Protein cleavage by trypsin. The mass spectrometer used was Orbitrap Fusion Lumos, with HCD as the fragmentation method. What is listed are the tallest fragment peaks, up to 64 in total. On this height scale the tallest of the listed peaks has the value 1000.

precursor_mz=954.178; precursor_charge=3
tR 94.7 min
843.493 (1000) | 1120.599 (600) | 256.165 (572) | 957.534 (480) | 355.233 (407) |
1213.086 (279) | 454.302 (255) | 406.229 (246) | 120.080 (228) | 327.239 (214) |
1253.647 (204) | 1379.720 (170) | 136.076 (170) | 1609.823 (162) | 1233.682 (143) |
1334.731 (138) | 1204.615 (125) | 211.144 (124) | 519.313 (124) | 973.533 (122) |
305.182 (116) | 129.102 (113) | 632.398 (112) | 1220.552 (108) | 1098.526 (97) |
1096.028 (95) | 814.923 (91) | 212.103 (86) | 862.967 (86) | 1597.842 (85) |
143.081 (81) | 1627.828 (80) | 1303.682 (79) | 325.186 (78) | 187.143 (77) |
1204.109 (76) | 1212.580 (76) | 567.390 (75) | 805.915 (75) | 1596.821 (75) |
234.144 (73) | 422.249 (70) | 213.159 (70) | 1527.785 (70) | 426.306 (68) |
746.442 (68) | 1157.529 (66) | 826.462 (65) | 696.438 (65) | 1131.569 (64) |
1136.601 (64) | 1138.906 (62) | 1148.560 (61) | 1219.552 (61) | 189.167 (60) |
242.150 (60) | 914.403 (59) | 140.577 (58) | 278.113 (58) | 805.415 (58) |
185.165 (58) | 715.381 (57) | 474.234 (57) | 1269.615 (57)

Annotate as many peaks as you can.
843.493: y8; 1120.599: y10; 256.165: b3; 957.534: y9; 355.233: b4; 454.302: b5; 406.229: y4; 120.080: immonium F; 327.239: a4; 1253.647: y21^2; 1379.720: b12; 136.076: immonium Y; 1609.823: b14-18; 1233.682: y11; 1334.731: y12; 1204.615: y20^2 M+1; 519.313: y5; 973.533: b9; 305.182: y3; 129.102: y1-18; 632.398: y6; 212.103: internal-NP; 862.967: y15^2; 143.081: b2; 1627.828: b14; 325.186: internal-PNL; 1204.109: y20^2; 567.390: b6; 805.915: b14-17^2; 1596.821: y14; 234.144: y2; 422.249: y8^2; 213.159: internal-LV; 426.306: a5; 746.442: y7; 826.462: y8-17; 1136.601: b10; 278.113: internal-NY; 805.415: b14-18^2; 185.165: internal-LV-28

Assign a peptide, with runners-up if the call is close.
AALVVLENYYKDFTIYNPNLLTASK (confident, 99%)

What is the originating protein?
Vang-like protein 1 (VANGL1, Q8TAA9), residues 275 to 299.